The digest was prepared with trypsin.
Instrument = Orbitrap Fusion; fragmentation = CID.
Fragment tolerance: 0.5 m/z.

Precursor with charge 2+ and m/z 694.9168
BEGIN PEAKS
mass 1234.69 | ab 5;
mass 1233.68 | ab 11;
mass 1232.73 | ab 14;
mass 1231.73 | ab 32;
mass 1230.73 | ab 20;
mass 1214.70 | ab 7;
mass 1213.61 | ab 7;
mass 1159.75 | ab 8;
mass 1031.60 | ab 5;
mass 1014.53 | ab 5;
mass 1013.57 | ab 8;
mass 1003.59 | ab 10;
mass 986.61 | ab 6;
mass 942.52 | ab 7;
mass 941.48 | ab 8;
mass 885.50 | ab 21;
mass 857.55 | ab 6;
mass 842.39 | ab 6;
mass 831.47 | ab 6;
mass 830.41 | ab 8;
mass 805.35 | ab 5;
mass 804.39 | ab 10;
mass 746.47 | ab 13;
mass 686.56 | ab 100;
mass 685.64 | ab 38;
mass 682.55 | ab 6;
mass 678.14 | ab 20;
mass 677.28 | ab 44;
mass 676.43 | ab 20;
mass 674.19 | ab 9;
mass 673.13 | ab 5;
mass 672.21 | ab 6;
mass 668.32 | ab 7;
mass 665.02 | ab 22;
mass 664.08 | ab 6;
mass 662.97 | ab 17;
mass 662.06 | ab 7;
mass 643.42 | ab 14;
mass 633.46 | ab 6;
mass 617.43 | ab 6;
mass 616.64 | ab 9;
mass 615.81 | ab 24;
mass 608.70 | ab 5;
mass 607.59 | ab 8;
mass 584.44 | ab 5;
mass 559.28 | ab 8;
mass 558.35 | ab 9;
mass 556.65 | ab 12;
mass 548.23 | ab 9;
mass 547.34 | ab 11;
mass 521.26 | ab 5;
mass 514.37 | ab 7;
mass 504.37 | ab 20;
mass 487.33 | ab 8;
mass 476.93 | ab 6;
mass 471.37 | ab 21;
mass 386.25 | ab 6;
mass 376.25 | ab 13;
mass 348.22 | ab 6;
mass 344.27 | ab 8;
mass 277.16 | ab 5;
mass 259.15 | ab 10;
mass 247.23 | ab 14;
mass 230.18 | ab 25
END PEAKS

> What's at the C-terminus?
K, lysine.

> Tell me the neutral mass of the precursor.
Subtract 1.00728 from the m/z and multiply the result by 2: 1387.819 Da.

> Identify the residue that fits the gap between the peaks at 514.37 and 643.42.
For a gap of 129.05, the match is glutamate (E), with residue mass 129.04.

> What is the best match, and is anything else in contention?
[+229.1629]-RQEIEQK[+229.1629], firm

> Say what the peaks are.
- y1, 376.25
- b1, 386.25
- y2-NH3, 487.33
- y2, 504.37
- b2, 514.37
- y3, 633.46
- b3, 643.42
- p-H2O 2+, 685.64
- y4, 746.47
- b5, 885.50
- y6-NH3, 986.61
- y6, 1003.59
- b6, 1013.57
- b6 isotope, 1014.53